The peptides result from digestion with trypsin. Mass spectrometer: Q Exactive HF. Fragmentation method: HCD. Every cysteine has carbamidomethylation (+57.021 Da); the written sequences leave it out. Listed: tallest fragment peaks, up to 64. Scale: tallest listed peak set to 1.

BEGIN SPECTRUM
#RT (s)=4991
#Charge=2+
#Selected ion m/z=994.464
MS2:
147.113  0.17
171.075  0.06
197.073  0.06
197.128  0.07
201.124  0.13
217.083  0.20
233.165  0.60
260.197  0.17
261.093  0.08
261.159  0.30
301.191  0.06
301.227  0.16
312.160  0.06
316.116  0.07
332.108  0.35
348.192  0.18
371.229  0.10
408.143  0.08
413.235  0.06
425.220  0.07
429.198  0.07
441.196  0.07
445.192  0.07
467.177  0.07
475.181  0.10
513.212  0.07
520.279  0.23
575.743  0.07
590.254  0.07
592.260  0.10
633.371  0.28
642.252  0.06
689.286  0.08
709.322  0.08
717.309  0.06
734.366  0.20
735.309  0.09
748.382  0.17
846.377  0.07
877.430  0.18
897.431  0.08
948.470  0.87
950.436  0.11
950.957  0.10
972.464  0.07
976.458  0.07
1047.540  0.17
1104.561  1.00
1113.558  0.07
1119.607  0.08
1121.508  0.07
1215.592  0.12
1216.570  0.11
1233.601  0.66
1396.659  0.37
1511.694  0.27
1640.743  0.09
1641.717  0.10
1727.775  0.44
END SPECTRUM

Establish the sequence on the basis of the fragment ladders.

Precursor m/z 994.464 at 2+ works out to 1986.913 Da neutral mass.

Take water plus a proton (19.018) as the start and read the y series from the C-terminus:
y1 147.113: +128.095 = K
y2 260.197: +113.084 = L/I
y4 520.279: +260.082 = a gap that fits E + M (order open)
y5 633.371: +113.092 = L/I
y6 748.382: +115.011 = D
y7 877.430: +129.048 = E
y8 948.470: +71.040 = A
y9 1047.540: +99.070 = V
y10 1104.561: +57.021 = G
y11 1233.601: +129.040 = E
y12 1396.659: +163.058 = Y
y13 1511.694: +115.035 = D
y14 1640.743: +129.049 = E
y15 1727.775: +87.032 = S
Whole peptide (MH+) minus the last y ion: 260.15 = a gap that fits F + L/I (order open)

Reading the b ions from the N-terminus, with a proton (1.007) as the start:
b2 261.159: +260.152 = a gap that fits F + L/I (order open)
b3 348.192: +87.033 = S
b5 592.260: +244.068 = a gap that fits D + E (order open)

The steps fix [260.152]SEDYEGVAEDL[260.082]LK, where a mass stands for residues that they leave open. Any L could be I.

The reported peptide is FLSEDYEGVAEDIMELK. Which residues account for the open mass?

FL weighs 260.152, for the gap of 260.152.
ME weighs 260.083, for the gap of 260.082.
Total: 1986.913 Da calculated, 1986.913 Da from the precursor.

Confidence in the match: 99%
Identified fragments: 147.113: y1; 201.124: internal LS; 217.083: internal SE; 233.165: a2; 260.197: y2; 261.159: b2; 316.116: internal AED; 332.108: internal SED; 348.192: b3; 371.229: y3-18; 408.143: internal EDY; 429.198: internal AEDI; 445.192: internal LSED; 520.279: y4; 592.260: b5; 633.371: y5; 748.382: y6; 877.430: y7; 948.470: y8; 1047.540: y9; 1104.561: y10; 1215.592: y11-18; 1216.570: y11-17; 1233.601: y11; 1396.659: y12; 1511.694: y13; 1640.743: y14; 1727.775: y15